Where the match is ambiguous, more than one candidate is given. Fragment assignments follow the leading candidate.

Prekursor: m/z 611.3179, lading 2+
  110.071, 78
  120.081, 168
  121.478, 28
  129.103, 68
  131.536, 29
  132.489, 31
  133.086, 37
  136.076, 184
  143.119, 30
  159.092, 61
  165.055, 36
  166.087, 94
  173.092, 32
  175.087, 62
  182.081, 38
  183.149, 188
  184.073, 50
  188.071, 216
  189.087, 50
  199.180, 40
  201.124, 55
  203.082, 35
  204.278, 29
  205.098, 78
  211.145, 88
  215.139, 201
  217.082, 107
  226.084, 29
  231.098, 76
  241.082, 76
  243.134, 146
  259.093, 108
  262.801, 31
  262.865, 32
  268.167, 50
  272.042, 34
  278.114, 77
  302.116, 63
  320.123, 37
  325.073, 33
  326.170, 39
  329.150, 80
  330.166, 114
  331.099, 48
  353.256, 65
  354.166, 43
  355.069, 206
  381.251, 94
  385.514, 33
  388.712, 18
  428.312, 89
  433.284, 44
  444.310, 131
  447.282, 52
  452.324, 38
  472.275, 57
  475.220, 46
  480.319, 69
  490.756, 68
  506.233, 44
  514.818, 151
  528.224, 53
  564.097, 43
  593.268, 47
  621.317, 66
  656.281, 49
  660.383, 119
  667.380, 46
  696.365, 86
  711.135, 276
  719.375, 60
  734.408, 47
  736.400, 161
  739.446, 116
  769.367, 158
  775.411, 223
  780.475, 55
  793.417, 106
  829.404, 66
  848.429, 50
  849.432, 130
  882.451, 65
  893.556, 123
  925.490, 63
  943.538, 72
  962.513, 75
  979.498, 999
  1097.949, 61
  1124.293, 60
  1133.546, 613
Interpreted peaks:
mz,ion
110.071,H immonium
159.092,W immonium
205.098,y1
215.139,a2
243.134,b2
302.116,y2-18
320.123,y2
528.224,y4
656.281,y5
660.383,int(PIIQHA)
769.367,y6
882.451,y7
979.498,y8
Likeliest peptide: IEPIIQHADW 99%
Formula: C57H84N14O16
Monoisotopic mass: 1220.6190 Da
Mass error: +1.9 ppm
Bond coverage: 7 of 9
Observed mass: 1220.621 Da

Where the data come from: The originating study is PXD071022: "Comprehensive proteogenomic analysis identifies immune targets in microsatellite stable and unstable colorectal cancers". Sample: Homo sapiens. No protease was used to prepare these peptides. What were the spectra measured on? Orbitrap Ascend.